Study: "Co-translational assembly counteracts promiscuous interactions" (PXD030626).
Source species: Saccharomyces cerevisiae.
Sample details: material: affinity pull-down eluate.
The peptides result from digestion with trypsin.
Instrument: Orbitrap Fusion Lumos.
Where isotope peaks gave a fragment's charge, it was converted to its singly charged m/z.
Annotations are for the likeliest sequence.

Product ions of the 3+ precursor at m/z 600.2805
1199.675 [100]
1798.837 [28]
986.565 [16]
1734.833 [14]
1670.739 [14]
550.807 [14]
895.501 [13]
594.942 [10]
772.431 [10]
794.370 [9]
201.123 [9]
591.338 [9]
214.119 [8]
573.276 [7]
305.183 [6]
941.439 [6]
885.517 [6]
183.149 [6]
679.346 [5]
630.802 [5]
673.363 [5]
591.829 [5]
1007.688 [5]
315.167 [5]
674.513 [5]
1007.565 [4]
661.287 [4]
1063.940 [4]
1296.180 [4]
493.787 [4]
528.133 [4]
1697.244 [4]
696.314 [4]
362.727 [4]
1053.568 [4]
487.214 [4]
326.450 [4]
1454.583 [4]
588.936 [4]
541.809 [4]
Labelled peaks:
- 679.346: y6
- 794.370: y7 +D
- 941.439: y8 +F
- 1670.739: y14
- 487.214: b4
- 661.287: b11^2
- 1798.837: parent
Peptide: KDNEKENFDSNM[Oxidation]AIK
Confidence: 0.90
Calculated mass: 1797.8203 Da | Share of listed intensity explained: 19% | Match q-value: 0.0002 | Source protein: Nucleoporin NUP159 (NUP159, P40477) | Precursor neutral mass: 1797.820 Da | Order taken from the database: D2-E4, K5-N7, S10-N11, M12-K15